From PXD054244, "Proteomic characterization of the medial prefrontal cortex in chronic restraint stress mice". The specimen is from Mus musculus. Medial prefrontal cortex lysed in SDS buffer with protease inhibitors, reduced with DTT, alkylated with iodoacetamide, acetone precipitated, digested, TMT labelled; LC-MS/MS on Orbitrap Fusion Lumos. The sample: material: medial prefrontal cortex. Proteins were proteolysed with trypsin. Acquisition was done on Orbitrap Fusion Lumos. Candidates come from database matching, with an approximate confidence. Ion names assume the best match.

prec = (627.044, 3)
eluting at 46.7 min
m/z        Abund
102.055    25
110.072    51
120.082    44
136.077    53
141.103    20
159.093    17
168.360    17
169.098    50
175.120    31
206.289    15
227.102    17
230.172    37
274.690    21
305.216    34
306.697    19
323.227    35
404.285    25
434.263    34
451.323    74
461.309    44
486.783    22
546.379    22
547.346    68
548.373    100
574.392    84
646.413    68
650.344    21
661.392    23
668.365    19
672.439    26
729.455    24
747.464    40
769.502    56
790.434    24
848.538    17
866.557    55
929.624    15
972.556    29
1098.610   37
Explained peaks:
548.373 → y2
451.323 → y1
646.413 → b3
547.346 → b2
747.464 → b4
305.216 → cleaved tag
434.263 → b1
102.055 → E immonium
729.455 → b4-18
274.690 → y2^2
Top candidate: [+304.2071]-ELVTLNDLEPK[+304.2071] (confident, 99%)
PTMs: a TMTpro tag on the N-terminus and a TMTpro tag on K11 | Elemental formula: C72[13C]14H145N15[15N]4O26 | Cleavages seen: 6 of 10 | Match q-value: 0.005 | Order taken from the database: L5-E9